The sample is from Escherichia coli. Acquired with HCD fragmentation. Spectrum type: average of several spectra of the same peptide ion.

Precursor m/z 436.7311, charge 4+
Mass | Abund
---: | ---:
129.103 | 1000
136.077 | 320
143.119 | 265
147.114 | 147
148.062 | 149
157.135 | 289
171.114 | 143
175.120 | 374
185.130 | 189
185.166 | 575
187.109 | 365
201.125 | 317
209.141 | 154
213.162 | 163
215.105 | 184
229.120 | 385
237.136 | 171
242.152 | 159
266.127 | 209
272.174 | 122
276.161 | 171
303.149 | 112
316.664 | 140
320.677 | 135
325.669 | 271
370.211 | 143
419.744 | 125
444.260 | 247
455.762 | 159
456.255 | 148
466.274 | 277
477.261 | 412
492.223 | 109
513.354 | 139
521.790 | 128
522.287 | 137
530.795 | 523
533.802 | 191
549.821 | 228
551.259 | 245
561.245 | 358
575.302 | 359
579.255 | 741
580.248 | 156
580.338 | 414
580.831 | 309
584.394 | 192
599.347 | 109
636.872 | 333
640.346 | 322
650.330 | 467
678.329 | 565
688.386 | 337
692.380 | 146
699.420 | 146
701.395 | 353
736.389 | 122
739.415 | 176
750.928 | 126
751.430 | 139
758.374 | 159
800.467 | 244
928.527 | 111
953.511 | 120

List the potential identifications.
#1 YRDGSVIDVVHQVKE (high)

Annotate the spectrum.
y1 148.062 | y5 640.346 | y5++ 320.677 | y6 739.415 | y6++ 370.211 | y7++ 419.744 | y8 953.511 | y8++ 477.261 | y9++ 533.802 | b4 492.223 | b5 579.255 | b6 678.329 | b2-NH3 303.149 | b5-H2O 561.245 | a5 551.259 | a6 650.330 | imm. Y 136.077 | b5 isotope 580.248

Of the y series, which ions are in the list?
y1, y5, y6, y7, y8 and y9.

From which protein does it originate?
Citrate lyase alpha chain (citF, P75726), residues 496 to 510.

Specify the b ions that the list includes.
b4, b5 and b6.

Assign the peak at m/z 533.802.
m/z 533.802 is identified as y9++, representing the last 9 residues (IDVVHQVKE), charge 2+.